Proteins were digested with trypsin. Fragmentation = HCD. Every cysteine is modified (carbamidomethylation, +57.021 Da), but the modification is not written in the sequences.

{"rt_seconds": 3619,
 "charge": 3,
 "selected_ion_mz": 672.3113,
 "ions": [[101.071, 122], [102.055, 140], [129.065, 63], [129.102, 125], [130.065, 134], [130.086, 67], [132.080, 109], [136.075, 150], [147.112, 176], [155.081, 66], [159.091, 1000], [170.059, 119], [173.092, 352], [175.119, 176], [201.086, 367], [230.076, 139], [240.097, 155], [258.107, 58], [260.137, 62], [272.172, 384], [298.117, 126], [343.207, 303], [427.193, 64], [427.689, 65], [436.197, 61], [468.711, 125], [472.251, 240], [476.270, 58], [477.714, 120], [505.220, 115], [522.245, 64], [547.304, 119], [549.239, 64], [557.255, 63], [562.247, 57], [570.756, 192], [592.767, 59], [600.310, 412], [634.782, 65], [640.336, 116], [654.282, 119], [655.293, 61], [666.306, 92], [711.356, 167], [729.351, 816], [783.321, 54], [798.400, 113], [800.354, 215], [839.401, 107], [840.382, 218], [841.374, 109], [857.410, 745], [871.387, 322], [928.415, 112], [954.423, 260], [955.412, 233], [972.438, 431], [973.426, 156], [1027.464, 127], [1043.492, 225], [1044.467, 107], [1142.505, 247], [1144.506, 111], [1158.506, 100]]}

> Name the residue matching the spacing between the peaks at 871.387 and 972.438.
The gap comes to 101.051. The residue that fits is threonine (T), residue mass 101.048.

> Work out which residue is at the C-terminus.
Arginine, written R.

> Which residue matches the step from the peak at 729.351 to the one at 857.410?
A difference of 128.059 is observed; it matches glutamine (Q), residue mass 128.059.

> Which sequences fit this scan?
QQREEEATWQEQEAPR (secure)

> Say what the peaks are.
y1 +R at 175.119, y2 +P at 272.172, y3 +A at 343.207, y4 +E at 472.251, y5 +Q at 600.310, y6 +E at 729.351, y7 +Q at 857.410, y8 +W at 1043.492, y8(2+) at 522.245, b6 at 800.354, b7 +A at 871.387, b7(2+) at 436.197, b8 +T at 972.438, b9 +W at 1158.506, y7-H2O at 839.401, y7-NH3 at 840.382, b2-NH3 at 240.097, b5-NH3 at 654.282, b6-NH3 at 783.321, b7-H2O(2+) at 427.193, b7-NH3(2+) at 427.689, b8-H2O at 954.423, b8-NH3 at 955.412, b8-H2O(2+) at 477.714, b9-H2O(2+) at 570.756, b10-H2O(2+) at 634.782, a1 at 101.071, prec-H2O(3+) at 666.306, internal AT-H2O at 155.081, internal AT at 173.092, internal EA at 201.086, internal QE at 258.107, immonium E at 102.055, immonium W at 159.091

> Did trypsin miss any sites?
Count: 1. Location: after R3.

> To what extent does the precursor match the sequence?
m/z (calc) = 672.3120; error = -1.0 ppm.

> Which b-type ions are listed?
b6, b7, b8 and b9.